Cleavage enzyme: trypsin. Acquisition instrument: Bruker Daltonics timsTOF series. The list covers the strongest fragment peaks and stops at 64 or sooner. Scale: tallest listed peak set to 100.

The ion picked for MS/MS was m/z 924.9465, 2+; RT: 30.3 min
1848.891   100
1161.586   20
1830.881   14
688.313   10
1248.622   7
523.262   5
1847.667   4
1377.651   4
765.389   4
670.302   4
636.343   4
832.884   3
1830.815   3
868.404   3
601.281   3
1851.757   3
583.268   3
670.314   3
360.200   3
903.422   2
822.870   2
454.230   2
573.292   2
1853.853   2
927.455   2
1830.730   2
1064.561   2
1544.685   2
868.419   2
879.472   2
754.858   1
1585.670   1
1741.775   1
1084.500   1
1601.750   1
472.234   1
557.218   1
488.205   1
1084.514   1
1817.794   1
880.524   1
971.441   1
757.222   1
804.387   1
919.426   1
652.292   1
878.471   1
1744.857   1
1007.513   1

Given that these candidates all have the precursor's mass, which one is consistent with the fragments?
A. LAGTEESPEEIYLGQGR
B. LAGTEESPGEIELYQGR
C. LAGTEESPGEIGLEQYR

Choice B (LAGTEESPGEIELYQGR). Ion types: b and y; matched: 10 for A, 17 for B and 14 for C.

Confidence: confident, 99%
Interpreted peaks: 1848.891 is prec | 1161.586 is y10 | 688.313 is b7 | 1248.622 is y11 | 523.262 is y4 | 1377.651 is y12 | 765.389 is y6 | 670.302 is b7-H2O | 636.343 is y5 | 832.884 is y15²⁺ | 868.404 is y16²⁺ | 601.281 is b6 | 583.268 is b6-H2O | 360.200 is y3 | 454.230 is b5-H2O | 472.234 is b5 | 1084.514 is b11 | 971.441 is b10 | 804.387 is y14²⁺ | 878.471 is y7 | 1007.513 is y8